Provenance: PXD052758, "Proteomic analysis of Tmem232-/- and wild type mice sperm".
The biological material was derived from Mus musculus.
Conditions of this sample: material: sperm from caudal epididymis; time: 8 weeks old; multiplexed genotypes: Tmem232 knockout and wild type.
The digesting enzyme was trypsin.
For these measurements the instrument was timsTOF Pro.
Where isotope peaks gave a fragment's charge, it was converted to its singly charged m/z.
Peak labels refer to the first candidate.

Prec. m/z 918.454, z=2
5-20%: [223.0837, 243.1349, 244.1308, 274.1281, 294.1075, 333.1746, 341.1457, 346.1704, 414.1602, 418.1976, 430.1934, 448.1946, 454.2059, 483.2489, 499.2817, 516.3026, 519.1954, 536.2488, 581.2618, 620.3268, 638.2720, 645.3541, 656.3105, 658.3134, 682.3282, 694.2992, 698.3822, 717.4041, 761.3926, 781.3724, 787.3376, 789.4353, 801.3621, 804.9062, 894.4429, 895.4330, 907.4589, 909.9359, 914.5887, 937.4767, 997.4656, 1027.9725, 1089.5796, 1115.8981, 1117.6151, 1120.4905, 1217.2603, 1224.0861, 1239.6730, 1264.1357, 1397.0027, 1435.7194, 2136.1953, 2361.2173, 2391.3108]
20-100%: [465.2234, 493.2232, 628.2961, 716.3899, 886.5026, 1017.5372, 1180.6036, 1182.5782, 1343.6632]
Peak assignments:
645.3541: y5+
716.3899: y6+
886.5026: y8+
1017.5372: y9+
1180.6036: y10+
1343.6632: y11+
493.2232: b4+
1120.4905: b9+
499.2817: y4-NH3+
698.3822: y6-H2O+
346.1704: b3-H2O+
638.2720: b5-H2O+
909.9359: parent-NH3++
Top candidate: YSLEYYMGLAEELVR (confidence 90%)
Mods: none | Elemental formula: C84H126N18O26S | Share of listed intensity explained: 39% | Bonds covered: 6 of 14 | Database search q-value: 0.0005